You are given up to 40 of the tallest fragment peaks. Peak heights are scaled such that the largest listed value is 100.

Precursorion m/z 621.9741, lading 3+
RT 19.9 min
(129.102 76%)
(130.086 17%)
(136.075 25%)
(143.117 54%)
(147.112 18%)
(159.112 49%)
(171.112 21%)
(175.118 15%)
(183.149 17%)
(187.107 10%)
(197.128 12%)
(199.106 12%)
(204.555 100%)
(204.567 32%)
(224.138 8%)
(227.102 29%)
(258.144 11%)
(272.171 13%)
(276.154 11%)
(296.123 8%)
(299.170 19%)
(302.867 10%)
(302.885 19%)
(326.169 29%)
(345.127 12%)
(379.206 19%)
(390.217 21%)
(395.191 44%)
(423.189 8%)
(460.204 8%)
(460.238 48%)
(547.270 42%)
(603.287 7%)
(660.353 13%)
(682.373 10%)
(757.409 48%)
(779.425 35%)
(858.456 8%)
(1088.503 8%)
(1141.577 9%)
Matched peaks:
y1+ 147.112
y2+ 276.154
y4+ 460.238
y5+ 547.270
y6+ 660.353
y7+ 757.409
y7++ 379.206
y8+ 858.456
y10+ 1088.503
b2+ 171.112
b3+ 299.170
y1-H2O+ 129.102
y1-NH3+ 130.086
y2-H2O+ 258.144
a2+ 143.117
internal KDDT 460.204
Imm-Y 136.075
Proposed sequence: AVQWYKDDTPLSPSEK (confidence 99%)
Molecular formula: C84H126N20O28
Calculated mass: 1862.9050 Da
Matched intensity: 47%
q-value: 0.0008
Organism: Mus musculus
Measured neutral mass: 1862.900 Da
Order not fixed by the main ion series: A1-V2, W4-K6, P13-S14

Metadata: Taxon: Mus musculus. Recorded for this sample: treatment: anti-DBT antibody pull-down. Protease used: trypsin. MS instrument: Q Exactive | fragmentation: HCD.